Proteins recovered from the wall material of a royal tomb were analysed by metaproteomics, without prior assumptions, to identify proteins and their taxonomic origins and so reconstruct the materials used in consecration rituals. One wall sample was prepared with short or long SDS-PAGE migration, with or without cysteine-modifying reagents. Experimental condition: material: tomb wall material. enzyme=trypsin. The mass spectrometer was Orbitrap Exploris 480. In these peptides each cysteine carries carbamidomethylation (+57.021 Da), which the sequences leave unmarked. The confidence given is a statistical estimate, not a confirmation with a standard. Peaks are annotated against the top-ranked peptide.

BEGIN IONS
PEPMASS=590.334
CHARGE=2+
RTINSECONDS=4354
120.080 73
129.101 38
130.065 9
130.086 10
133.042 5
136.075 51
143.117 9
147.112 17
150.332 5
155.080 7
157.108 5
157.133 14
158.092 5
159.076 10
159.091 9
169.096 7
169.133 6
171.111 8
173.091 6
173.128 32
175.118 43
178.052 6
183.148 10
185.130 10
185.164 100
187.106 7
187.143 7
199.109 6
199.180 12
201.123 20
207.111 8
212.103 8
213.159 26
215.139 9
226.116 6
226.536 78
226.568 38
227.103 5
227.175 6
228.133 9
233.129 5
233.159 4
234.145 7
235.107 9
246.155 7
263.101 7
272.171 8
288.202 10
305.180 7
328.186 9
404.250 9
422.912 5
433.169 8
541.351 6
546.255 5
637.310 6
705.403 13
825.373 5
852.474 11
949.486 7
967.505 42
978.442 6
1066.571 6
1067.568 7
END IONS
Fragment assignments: y1 147.112, y2 234.145, y3 305.180, y4 404.250, y7 705.403, y8 852.474, y9 967.505, y10 1066.571, b2 213.159, b3 328.186, y1-H2O 129.101, y1-NH3 130.086, y9-H2O 949.486, a2 185.164, F immonium 120.080, y10 13C 1067.568
Likeliest peptide: LVDFTSIVASK
How sure: 99%
Other candidates: n/a
Modified residues: none | Chemical formula: C54H90N12O17 | Intensity explained: 40% | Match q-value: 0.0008